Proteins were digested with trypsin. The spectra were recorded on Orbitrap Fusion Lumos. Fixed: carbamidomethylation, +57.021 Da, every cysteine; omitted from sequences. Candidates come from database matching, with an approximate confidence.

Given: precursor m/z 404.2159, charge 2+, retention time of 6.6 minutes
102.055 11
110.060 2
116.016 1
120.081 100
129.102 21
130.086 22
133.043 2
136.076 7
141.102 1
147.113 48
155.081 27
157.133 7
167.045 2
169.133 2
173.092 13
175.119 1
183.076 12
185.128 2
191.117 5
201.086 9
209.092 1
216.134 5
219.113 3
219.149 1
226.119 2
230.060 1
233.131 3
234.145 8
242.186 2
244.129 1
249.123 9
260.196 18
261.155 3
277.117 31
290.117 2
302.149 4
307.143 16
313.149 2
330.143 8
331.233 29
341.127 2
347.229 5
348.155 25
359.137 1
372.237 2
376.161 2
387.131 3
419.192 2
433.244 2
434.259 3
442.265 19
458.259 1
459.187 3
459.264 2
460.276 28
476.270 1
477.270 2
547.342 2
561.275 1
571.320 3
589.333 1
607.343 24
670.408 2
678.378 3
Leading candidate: EAFEAIK, 50%; else EAFEALK, 50%
Neutral mass: 806.417 Da
Assigned peaks (top candidate): {"102.055": "a(1)", "120.081": "imm. F", "129.102": "y(1)-H2O", "130.086": "y(1)-NH3", "147.113": "y(1)", "157.133": "int(AI-CO)", "173.092": "a(2)", "183.076": "b(2)-H2O", "185.128": "int(AI)", "191.117": "int(AF-CO)", "201.086": "b(2)", "219.113": "int(AF)", "242.186": "y(2)-H2O", "249.123": "int(FE-CO)", "260.196": "y(2)", "277.117": "int(FE)", "330.143": "b(3)-H2O", "331.233": "y(3)", "348.155": "b(3)", "419.192": "int(AFEA)", "442.265": "y(4)-H2O", "459.187": "b(4)-H2O", "460.276": "y(4)", "589.333": "y(5)-H2O", "607.343": "y(5)", "678.378": "y(6)"}